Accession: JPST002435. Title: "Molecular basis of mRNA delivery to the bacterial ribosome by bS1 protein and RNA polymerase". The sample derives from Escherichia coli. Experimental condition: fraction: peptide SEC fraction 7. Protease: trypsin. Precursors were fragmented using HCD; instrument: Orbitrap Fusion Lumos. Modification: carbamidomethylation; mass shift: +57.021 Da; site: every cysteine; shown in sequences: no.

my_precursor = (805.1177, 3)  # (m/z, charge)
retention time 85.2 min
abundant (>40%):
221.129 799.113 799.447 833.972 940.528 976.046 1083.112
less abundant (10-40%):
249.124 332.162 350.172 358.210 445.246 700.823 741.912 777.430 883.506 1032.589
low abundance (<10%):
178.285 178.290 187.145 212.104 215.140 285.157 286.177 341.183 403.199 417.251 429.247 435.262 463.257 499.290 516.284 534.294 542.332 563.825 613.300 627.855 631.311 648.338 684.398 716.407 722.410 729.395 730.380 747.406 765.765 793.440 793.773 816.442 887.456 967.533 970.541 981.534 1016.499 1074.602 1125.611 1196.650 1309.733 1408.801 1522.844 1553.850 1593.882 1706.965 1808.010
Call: TFTIANVIADLQRPTMVLAPNK
Match probability: 99%
PTMs: none
Molecular formula: C108H181N29O31S
Theoretical neutral mass: 2412.3199 Da
Mass error: +4.7 ppm
Intensity explained: 91%
Cleavages seen: 15 of 21
Source protein: UvrABC system protein B (uvrB, P0A8F9)
Protein positions: 46-67
Protein's organism: Escherichia coli
Observed mass: 2412.331 Da
Stretches of unproven order: T1-F2, P14-V17, P20-K22
Annotation:
- 187.145: internal-TI-CO
- 212.104: internal-PN
- 215.140: internal-TI
- 221.129: a2
- 249.124: b2
- 285.157: internal-ANV
- 286.177: internal-TIA
- 332.162: b3-H2O
- 341.183: y3-NH3
- 350.172: b3
- 358.210: y3
- 429.247: y4
- 435.262: a4
- 445.246: b4-H2O
- 463.257: b4
- 516.284: b5-H2O
- 534.294: b5
- 542.332: y5
- 563.825: y10++
- 627.855: y11++
- 631.311: b6-NH3
- 648.338: b6
- 684.398: y12++
- 722.410: b13++
- 729.395: b7-H2O
- 730.380: b7-NH3
- 741.912: y13++
- 747.406: b7
- 777.430: y14++
- 799.113: p-H2O+++
- 799.447: p-NH3+++
- 833.972: y15++
- 883.506: y16++
- 940.528: y17++
- 967.533: y18-NH3++
- 970.541: y9
- 976.046: y18++
- 1032.589: y19++
- 1074.602: y20-NH3++
- 1083.112: y20++
- 1125.611: b21-NH3++
- 1522.844: b14-H2O
- 1553.850: y14